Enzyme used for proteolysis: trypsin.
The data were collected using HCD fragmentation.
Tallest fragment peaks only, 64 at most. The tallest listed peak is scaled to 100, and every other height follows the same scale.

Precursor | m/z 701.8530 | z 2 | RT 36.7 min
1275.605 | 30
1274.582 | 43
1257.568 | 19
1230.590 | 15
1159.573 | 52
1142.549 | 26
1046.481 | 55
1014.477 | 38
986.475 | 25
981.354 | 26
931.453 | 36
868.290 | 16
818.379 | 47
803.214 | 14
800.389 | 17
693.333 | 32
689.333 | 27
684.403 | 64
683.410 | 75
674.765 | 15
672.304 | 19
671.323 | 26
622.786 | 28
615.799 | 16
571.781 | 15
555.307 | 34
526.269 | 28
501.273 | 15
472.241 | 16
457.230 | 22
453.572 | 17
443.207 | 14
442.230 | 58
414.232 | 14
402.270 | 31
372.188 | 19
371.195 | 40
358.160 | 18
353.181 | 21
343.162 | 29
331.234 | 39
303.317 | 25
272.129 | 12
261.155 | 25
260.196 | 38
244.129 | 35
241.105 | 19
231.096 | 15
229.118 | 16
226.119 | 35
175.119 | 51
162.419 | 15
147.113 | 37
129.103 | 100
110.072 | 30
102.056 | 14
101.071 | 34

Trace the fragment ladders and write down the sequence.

With a charge of 2+, the precursor at m/z 701.8530 amounts to 1401.691 Da as a neutral molecule.

Series: y; read from: C-terminus; start: water plus a proton (19.018):
y1 147.113: +128.095 = K
y2 261.155: +114.042 = N
y4 526.269: +265.114 = a gap that could be H + Q
y5 689.333: +163.064 = Y
y6 818.379: +129.046 = E
y7 931.453: +113.074 = L/I
y8 1046.481: +115.028 = D
y9 1159.573: +113.092 = L/I
y10 1274.582: +115.009 = D
Last y -> MH+ (whole peptide): 128.12 = K

b series, N-terminal end first, starting from the mass of a proton (1.007):
b2 244.129: +243.122 = a gap that could be D + K, or R + S
b4 472.241: +228.112 = a gap that could be D + L/I, or E + V, or M + P
b ion 1014.477: +542.236 = an unresolved gap
b ion 1142.549: +128.072 = Q
Whole peptide (MH+, less water) minus the last b ion: 242.14 = a gap that could be E + L/I, or K + N

The complement of y 526.269 lies 137.04 from b 1014.477: H

The spectrum matches KDIDIEYHQNK, whose calculated mass is 1401.689 Da. Telling L from I takes more than these masses.

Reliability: 99%
Explained peaks:
y1: 147.11
y2: 261.16
y4: 526.27
y5: 689.33
y6: 818.38
y7: 931.45
y8: 1046.48
y9: 1159.57
y10: 1274.58
b2: 244.13
b4: 472.24
b8: 1014.48
b9: 1142.55
b9(2+): 571.78
y1-H2O: 129.10
y3-NH3: 372.19
y5-NH3: 672.30
y7-H2O(2+): 457.23
y10-NH3: 1257.57
b2-H2O: 226.12
p-NH3(2+): 693.33
DIE internal: 358.16
Imm-Q: 101.07
Imm-E: 102.06
Imm-H: 110.07